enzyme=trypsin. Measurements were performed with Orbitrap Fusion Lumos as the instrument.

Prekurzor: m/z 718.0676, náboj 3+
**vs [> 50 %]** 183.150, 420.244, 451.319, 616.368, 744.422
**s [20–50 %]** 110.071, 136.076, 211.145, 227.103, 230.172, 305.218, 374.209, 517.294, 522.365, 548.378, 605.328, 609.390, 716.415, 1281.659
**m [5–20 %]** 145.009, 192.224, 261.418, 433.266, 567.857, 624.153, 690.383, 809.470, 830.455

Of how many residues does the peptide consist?
Residues: 14.

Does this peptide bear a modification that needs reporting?
Yes. To be listed: a TMTpro tag on the N-terminus and a TMTpro tag on K14.

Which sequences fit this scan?
1. (tmtpro)-DPVQPEPIYAESAK(tmtpro) (prob. 99%)

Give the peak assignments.
b4 = 744.422; y1 = 451.319; b1 = 420.244; b3 = 616.368; int. PI-CO = 183.150; y3 = 609.390; int. PE = 227.103; b2 = 517.294; int. PI = 211.145; y2 = 522.365; int. PIY = 374.209; imm Y = 136.076; y5 = 809.470

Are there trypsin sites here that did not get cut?
It has none.

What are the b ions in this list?
b1, b2, b3 and b4.

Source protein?
Inactive tyrosine-protein kinase PRAG1 (Prag1, Q571I4), residues 383 to 396.

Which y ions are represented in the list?
y1, y2, y3 and y5.